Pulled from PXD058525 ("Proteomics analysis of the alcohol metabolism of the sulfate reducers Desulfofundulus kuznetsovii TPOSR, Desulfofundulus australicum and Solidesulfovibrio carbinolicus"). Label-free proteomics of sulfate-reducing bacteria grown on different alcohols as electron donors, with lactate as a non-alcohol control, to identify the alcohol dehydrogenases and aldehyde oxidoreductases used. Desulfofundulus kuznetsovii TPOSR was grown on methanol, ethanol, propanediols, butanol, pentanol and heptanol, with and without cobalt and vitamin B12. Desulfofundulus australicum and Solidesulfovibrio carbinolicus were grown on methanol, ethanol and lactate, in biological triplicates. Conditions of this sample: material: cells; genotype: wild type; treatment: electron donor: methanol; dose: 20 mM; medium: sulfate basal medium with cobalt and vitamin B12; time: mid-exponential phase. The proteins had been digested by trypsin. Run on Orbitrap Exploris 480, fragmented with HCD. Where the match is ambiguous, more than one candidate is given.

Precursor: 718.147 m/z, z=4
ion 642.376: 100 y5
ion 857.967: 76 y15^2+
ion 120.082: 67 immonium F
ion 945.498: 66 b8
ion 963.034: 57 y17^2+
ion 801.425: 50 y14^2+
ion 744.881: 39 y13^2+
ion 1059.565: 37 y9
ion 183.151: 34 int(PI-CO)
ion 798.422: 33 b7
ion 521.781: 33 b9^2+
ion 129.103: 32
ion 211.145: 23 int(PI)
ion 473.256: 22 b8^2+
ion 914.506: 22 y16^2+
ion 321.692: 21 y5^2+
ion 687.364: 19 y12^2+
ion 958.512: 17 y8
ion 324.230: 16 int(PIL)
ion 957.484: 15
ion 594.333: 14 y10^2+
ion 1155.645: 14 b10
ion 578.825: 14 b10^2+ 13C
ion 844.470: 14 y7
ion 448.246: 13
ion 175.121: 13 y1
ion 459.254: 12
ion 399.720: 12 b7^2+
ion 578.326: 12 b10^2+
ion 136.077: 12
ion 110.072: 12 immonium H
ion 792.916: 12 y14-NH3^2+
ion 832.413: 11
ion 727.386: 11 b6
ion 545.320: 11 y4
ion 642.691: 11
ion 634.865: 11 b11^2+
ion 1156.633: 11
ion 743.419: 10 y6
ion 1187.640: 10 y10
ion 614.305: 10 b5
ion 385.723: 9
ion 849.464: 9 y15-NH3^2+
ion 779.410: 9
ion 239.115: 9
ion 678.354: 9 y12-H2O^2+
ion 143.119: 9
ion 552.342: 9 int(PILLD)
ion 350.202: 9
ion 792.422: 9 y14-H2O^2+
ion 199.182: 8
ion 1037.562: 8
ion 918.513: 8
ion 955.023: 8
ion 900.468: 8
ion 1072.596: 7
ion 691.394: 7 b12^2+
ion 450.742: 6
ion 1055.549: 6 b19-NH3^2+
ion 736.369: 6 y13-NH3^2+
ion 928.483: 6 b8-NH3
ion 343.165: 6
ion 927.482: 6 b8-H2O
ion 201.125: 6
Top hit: KHSNFIAFPILLDGEKTNTTPALWR, 99%
Modifications: none
Elemental formula: C133H205N35O36
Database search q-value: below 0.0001
Order not fixed by the main ion series: K1-F5, G14-E15, A22-W24